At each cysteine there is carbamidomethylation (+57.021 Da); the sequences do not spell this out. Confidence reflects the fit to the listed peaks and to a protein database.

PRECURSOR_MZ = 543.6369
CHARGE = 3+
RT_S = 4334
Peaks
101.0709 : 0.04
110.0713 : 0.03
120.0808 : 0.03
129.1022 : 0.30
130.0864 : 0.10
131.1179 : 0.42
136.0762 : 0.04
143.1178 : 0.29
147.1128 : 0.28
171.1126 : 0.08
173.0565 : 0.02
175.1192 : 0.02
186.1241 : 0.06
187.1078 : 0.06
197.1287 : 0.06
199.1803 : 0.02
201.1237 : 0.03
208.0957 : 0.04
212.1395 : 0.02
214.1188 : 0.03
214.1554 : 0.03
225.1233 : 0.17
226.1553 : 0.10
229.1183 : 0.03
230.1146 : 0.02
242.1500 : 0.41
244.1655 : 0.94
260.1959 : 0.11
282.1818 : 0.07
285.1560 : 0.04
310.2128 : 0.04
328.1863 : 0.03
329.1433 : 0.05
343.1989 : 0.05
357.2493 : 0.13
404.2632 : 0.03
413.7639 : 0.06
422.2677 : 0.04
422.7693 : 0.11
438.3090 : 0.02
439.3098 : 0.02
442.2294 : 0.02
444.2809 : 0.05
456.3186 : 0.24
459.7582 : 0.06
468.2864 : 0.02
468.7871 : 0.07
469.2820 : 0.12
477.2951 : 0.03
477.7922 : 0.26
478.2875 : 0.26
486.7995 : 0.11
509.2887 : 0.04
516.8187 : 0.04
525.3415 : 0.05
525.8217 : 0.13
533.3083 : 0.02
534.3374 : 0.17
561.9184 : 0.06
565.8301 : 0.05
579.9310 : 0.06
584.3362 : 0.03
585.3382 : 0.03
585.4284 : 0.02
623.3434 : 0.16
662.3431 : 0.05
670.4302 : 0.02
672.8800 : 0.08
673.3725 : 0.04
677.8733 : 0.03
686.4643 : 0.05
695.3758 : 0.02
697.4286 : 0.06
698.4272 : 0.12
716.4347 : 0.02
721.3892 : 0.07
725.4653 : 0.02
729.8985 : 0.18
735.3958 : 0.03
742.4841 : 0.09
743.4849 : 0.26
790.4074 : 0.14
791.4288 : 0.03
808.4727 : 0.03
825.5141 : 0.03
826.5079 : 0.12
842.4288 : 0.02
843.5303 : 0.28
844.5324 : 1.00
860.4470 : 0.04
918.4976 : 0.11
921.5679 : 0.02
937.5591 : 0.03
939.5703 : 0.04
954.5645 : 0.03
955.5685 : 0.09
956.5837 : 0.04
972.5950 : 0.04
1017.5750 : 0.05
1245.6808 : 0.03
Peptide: GLNVDLVKQEETRK
Estimated confidence: 0.99
PTMs: none; Chemical formula: C69H121N21O24; Matched intensity: 22%; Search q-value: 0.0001; Source protein: MIOREX complex component 9 (MRX9, Q07349); Location: 228-241; Residues whose order the peaks leave open: G1-L2, T12-R13
Matched peaks: imm. Q (101.0709), y1-H2O (129.1022), y1-NH3 (130.0864), a2 (143.1178), y1 (147.1128), b2 (171.1126), b3 (285.1560), y3 (404.2632), y7^2 (459.7582), y8^2 (509.2887), y4 (533.3083), y9^2 (565.8301), y10^2 (623.3434), y5 (662.3431), y11^2 (672.8800), y12-NH3^2 (721.3892), y12^2 (729.8985), y6 (790.4074), y7 (918.4976), y8 (1017.5750), y10 (1245.6808)

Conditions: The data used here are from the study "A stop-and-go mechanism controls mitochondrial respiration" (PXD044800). The biological source of the sample is Saccharomyces cerevisiae. Recorded for this sample: material: mitochondria. The enzyme used for digestion was trypsin. For these measurements the instrument was Orbitrap Exploris 480.